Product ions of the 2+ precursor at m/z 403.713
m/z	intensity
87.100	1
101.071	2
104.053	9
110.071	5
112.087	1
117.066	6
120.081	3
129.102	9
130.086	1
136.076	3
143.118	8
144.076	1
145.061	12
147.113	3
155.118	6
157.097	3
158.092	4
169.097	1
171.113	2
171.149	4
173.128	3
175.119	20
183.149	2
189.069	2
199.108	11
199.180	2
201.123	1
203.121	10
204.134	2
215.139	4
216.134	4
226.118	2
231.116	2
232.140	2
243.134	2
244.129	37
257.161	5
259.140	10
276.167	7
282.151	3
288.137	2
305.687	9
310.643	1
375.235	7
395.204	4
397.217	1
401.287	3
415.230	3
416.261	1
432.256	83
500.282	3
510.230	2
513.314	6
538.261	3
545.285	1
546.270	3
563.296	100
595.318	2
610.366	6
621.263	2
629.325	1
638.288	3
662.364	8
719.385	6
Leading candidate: SGVMGVTR
Confidence: near certain
Matched intensity: 75% | Bonds covered: 7 of 7 | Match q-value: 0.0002 | Neutral mass: 805.411 Da
Matched peaks: 563.296: y5+; 432.256: y4+; 244.129: b3+; 175.119: y1+; 145.061: b2+; 259.140: y2-NH3+; 203.121: internal VM-CO; 129.102: internal GV-CO; 104.053: Imm-M; 662.364: y6+; 276.167: y2+; 375.235: y3+; 719.385: y7+; 117.066: a2+; 216.134: a3+; 158.092: y1-NH3+; 546.270: y5-NH3+; 415.230: y4-NH3+; 282.151: y5++; 157.097: internal GV; 173.128: internal VT-CO; 189.069: internal MG; 226.118: b3-H2O+; 288.137: internal GVM; 231.116: internal VM; 201.123: internal VT; 112.087: Imm-R-NH3; 545.285: y5-H2O+

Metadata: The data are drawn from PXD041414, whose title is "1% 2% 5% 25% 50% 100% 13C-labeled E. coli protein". Biological source: Escherichia coli. Conditions of this sample: material: cells; medium: M9 minimal medium with glucose; extract: TCA-acetone protein extract, FASP tryptic digest; treatment: 13C-glucose labelling; dose: 5% 13C atom abundance. Peptides were generated by digestion with trypsin. Instrument: Orbitrap Fusion (fragmentation by HCD).